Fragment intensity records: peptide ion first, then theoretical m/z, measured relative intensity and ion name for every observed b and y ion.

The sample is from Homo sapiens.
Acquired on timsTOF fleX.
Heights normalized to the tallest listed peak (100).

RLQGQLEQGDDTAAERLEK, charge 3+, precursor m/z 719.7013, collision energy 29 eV
477.262 100 b8(2+)
545.341 76 y4
583.331 69 b5
696.415 66 b6
745.420 76 y6
1032.532 48 y9

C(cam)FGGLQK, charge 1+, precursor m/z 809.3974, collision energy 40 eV
308.106 47 b2
365.128 99 b3
422.149 61 b4
445.277 46 y4
502.298 52 y5
535.233 100 b5
649.367 34 y6
663.292 57 b6

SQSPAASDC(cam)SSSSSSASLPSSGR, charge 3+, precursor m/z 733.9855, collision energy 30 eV
303.130 62 b3
406.204 65 y4
471.220 56 b5
503.257 54 y5
518.257 75 y11(2+)
542.257 48 b6
561.773 100 y12(2+)
616.341 79 y6
629.289 91 b7
648.805 96 y14(2+)
703.373 100 y7
774.410 38 y8
861.442 68 y9
865.368 55 y18(2+)
900.887 52 y19(2+)
904.346 21 b9
948.474 27 y10
949.413 74 y20(2+)
991.379 26 b10
992.929 49 y21(2+)
1035.506 46 y11
1078.411 29 b11

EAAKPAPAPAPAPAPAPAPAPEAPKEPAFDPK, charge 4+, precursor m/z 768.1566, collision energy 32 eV
244.166 18 y2
272.124 10 b3
359.193 20 y3
368.703 13 b8(2+)
400.219 10 b4
417.229 37 b9(2+)
452.748 47 b10(2+)
501.274 19 b11(2+)
514.774 12 y9(2+)
536.793 37 b12(2+)
550.293 22 y10(2+)
568.309 24 b6
585.319 19 b13(2+)
620.838 19 b14(2+)
663.340 15 y12(2+)
665.362 7 b7
669.364 11 b15(2+)
674.351 9 y6
704.883 21 b16(2+)
736.399 49 b8
747.385 37 y14(2+)
782.904 20 y15(2+)
788.928 10 b18(2+)
803.393 9 y7
831.430 48 y16(2+)
833.452 23 b9
866.949 12 y17(2+)
904.489 83 b10
915.475 100 y18(2+)
931.488 4 y8
950.994 10 y19(2+)
999.520 77 y20(2+)
1001.541 10 b11
1028.541 6 y9
1035.039 8 y21(2+)
1072.579 56 b12
1083.565 14 y22(2+)
1099.578 10 y10
1119.084 6 y23(2+)
1240.668 10 b14
1325.674 13 y12
1408.758 12 b16
1493.763 9 y14

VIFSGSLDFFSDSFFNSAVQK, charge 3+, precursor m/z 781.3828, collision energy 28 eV
213.160 100 b2
275.171 23 y2
360.228 92 b3
374.240 8 y3
397.214 13 y7(2+)
445.277 90 y4
514.264 89 y9(2+)
532.309 48 y5
591.314 63 b6
615.293 91 y11(2+)
646.352 69 y6
688.828 58 y12(2+)
793.420 90 y7
819.425 50 b8
940.489 60 y8
948.444 59 y17(2+)
966.493 34 b9
1027.521 33 y9
1065.494 53 y19(2+)
1113.562 70 b10
1142.548 50 y10
1200.594 47 b11
1229.580 43 y11
1315.620 8 b12

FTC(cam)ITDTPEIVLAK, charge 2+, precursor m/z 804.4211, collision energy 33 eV
249.123 27 b2
331.234 39 y3
409.154 22 b3
430.302 34 y4
522.238 38 b4
623.286 36 b5
672.429 23 y6
738.313 60 b6
769.482 100 y7
839.360 42 b7
870.529 27 y8
936.413 22 b8
985.556 22 y9
1065.456 8 b9
1086.604 23 y10
1178.540 23 b10
1199.688 42 y11
1277.608 15 b11
1359.719 16 y12

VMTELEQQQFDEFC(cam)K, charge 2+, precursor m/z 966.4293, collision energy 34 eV
307.143 59 y2
574.291 59 b5
583.254 60 y4
698.281 63 y5
703.333 35 b6
831.392 63 b7
845.350 43 y6
959.450 100 b8
973.408 90 y7
1087.509 54 b9
1101.467 11 y8
1234.577 33 b10
1358.568 46 y10
1478.647 9 b12
1600.695 78 y12

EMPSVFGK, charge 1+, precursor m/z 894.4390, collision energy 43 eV
261.090 85 b2
351.203 88 y3
537.303 77 y5
544.244 100 b5
634.356 99 y6
691.312 27 b6
765.396 40 y7

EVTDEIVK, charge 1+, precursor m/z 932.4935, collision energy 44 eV
488.308 56 y4
574.235 100 b5
603.335 94 y5
687.320 85 b6
786.388 88 b7

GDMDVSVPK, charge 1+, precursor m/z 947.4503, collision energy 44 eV
244.166 56 y2
419.123 61 b4
430.266 54 y4
518.192 56 b5
605.224 41 b6
704.292 100 b7
775.402 39 y7